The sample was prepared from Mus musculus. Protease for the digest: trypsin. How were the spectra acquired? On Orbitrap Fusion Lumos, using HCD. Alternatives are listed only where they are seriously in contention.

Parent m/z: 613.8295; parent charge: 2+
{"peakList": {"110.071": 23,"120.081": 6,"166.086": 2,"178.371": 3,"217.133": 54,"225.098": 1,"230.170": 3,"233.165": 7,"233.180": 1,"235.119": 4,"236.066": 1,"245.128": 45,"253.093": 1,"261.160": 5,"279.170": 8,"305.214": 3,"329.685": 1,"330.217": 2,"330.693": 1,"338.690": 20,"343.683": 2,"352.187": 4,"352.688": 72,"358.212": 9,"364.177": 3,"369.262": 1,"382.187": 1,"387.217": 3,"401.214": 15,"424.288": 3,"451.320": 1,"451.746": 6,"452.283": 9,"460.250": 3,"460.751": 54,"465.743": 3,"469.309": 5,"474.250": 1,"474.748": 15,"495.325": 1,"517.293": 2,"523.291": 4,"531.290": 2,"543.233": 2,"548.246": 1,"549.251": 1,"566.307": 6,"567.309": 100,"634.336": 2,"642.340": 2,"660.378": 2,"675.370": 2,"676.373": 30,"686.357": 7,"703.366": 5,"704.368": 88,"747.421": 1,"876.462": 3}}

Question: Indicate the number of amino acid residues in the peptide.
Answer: Length: 7 residues.

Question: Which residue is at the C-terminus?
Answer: F (phenylalanine).

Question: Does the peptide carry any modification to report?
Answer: Yes. The peptide carries the following: a TMTpro tag on the N-terminus.

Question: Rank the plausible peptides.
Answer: (+304.21)-FDHPFLF
Probability correct: 98%

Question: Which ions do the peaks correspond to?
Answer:
m/z 110.071: H immonium
m/z 120.081: F immonium
m/z 166.086: y1
m/z 217.133: int(PF-28)
m/z 225.098: int(DH-28)
m/z 235.119: int(HP)
m/z 245.128: int(PF)
m/z 253.093: int(DH)
m/z 261.160: y2-18
m/z 279.170: y2
m/z 305.214: whole tag
m/z 358.212: int(PFL)
m/z 382.187: int(HPF)
m/z 401.214: b4^2+
m/z 424.288: a1
m/z 452.283: b1
m/z 465.743: b5-18^2+
m/z 474.748: b5^2+
m/z 523.291: y4
m/z 531.290: b6^2+
m/z 567.309: b2
m/z 676.373: a3
m/z 686.357: b3-18
m/z 704.368: b3

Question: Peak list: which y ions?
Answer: y1, y2 and y4.

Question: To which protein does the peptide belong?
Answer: Alpha-1-antitrypsin 1-1 (Serpina1a, P07758), residues 385 to 391; it is shared, with other genes numbering 3.

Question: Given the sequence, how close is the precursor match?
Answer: The computed m/z is 613.8301; the error is therefore -1.0 ppm.

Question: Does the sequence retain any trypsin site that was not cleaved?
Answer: No site was missed.